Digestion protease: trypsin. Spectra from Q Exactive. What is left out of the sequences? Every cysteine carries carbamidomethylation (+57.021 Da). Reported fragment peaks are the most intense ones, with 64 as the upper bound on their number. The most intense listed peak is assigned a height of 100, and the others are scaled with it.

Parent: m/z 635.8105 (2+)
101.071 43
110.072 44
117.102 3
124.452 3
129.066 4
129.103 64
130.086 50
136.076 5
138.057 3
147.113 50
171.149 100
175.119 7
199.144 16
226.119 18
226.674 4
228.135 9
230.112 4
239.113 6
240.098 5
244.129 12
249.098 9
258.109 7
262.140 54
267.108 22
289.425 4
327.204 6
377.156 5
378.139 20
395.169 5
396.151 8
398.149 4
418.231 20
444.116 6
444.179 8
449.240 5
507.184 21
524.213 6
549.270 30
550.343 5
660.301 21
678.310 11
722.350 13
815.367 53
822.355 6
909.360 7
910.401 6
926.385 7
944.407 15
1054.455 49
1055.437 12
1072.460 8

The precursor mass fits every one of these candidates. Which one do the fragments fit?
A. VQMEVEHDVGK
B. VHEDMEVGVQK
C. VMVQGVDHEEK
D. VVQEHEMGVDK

VVQEHEMGVDK, labeled D.

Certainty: confident, 99%
Peak identities: a2 171.149, y1-H2O 129.103, y2 262.140, y7 815.367, y1 147.113, y1-NH3 130.086, y9-H2O 1054.455, imm. H 110.072, imm. Q 101.071, y5 549.270, internal-EH 267.108, y6-H2O 660.301, internal-EHE-H2O 378.139, y4 418.231, b2 199.144, y8 944.407, b6 722.350, y9-NH3 1055.437, y2-H2O 244.129, y6 678.310, internal-VQ 228.135, internal-EH-H2O 249.098, y9 1072.460, internal-EHE 396.151, internal-QE 258.109, internal-EH-CO 239.113, b3 327.204, internal-QEHE 524.213, b8 910.401, internal-QEH 395.169, internal-QEH-H2O 377.156, internal-QE-H2O 240.098, internal-HEM 398.149, internal-QE-CO 230.112